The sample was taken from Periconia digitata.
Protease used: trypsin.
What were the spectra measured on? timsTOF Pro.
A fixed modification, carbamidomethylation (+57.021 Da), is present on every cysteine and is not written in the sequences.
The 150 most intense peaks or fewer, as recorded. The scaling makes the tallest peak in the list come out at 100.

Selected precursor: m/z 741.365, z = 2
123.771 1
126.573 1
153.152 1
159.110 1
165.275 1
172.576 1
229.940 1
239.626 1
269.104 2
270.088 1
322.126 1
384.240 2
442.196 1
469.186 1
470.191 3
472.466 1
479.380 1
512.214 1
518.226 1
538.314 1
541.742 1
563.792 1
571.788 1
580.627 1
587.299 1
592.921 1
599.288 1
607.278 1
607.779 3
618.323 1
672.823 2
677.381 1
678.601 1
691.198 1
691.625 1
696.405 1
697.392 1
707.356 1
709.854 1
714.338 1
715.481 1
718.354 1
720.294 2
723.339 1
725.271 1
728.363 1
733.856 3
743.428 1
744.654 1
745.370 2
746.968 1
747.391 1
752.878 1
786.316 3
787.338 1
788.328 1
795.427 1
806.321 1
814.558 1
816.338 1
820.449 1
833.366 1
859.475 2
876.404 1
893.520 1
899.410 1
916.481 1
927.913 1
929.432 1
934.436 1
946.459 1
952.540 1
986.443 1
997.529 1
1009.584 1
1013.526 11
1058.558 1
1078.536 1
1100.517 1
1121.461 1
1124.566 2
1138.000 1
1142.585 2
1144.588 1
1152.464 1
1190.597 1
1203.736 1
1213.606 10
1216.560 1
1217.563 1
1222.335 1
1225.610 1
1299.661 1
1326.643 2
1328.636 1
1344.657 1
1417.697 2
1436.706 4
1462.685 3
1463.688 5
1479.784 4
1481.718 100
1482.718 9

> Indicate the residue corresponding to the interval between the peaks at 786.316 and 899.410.
With a residue mass of 113.084, leucine or isoleucine (L/I) matches the gap of 113.094.

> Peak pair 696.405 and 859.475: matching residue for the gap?
The two peaks differ by 163.070; this matches tyrosine (Y), residue mass 163.063.

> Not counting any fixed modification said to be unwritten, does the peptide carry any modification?
No modification to report.

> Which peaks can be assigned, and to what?
y6 at 696.405, y7 +Y at 859.475, y8 +G at 916.481, y9 +P at 1013.526, y10 +E at 1142.585, y10^2 at 571.788, y11 +A at 1213.606, y12 +M at 1344.657, y12^2 at 672.823, b2 +HM at 269.104, b4 +AE at 469.186, b7 +PGY at 786.316, b8 +L at 899.410, b9 +S at 986.443, b11^2 +NI at 607.278, b12 +L at 1326.643, y10-H2O at 1124.566, b3-H2O at 322.126, b10-H2O^2 at 541.742

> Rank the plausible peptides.
1) HMAEPGYLSNILH (prob. 99%)

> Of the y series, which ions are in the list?
y6, y7, y8, y9, y10, y11 and y12.